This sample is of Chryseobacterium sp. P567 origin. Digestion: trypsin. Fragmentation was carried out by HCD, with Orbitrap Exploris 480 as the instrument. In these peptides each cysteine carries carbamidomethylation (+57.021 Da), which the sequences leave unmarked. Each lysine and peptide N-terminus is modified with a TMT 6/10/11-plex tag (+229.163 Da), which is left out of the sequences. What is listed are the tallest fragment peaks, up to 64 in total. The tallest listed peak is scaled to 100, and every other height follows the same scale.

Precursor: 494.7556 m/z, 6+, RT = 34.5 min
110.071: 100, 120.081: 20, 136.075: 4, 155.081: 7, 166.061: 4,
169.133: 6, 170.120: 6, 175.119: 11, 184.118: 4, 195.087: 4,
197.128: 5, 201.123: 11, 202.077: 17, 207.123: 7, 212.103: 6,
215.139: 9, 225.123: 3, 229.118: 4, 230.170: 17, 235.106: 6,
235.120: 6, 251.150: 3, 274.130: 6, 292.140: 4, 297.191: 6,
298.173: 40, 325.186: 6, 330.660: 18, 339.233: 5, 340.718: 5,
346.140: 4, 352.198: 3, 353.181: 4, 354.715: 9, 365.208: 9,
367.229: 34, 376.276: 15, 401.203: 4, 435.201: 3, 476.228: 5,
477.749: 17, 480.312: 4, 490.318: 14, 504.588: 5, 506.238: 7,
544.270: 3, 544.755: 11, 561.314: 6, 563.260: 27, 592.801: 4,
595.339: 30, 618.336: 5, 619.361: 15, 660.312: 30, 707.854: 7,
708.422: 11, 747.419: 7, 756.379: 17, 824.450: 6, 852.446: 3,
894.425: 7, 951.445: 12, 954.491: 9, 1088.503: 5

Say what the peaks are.
y1 at 175.119, y3 at 435.201, y4 at 506.238, y5 at 563.260, y6 at 660.312, y6^2 at 330.660, y8 at 894.425, y9 at 951.445, y9^2 at 476.228, y10 at 1088.503, y10^2 at 544.755, y14^2 at 707.854, y15^2 at 756.379, y15^3 at 504.588, b1 at 367.229, b1^2 at 184.118, b2 at 480.312, b3 at 595.339, b3^2 at 298.173, b4 at 708.422, b4^2 at 354.715, b6 at 954.491, b6^2 at 477.749, b8-18^2 at 592.801, a1 at 339.233, int. PG at 155.081, int. HG at 195.087, int. TL-18 at 197.128, int. ID-28 at 201.123, int. HP-28 at 207.123, int. PGG at 212.103, int. TL at 215.139, int. ID at 229.118, int. HP at 235.120, int. LH at 251.150, int. HPG at 292.140, int. PGGI at 325.186, int. TLH at 352.198, int. PGGIVH at 561.314, immonium H at 110.071, immonium F at 120.081, whole tag at 230.170

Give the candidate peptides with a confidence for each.
HIDLMDFTLHPGGIVHGPHPGAMER, 99%

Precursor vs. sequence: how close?
The calculated m/z comes out at 494.7556, for an error of +0.1 ppm.

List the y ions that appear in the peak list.
y1, y3, y4, y5, y6, y8, y9, y10, y14 and y15.

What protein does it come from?
Homogentisate 1,2-dioxygenase (AOB46_15965, A0A0N0ZU84, Chryseobacterium indologenes), residues 319 to 343; number of other genes with the same peptide: 5.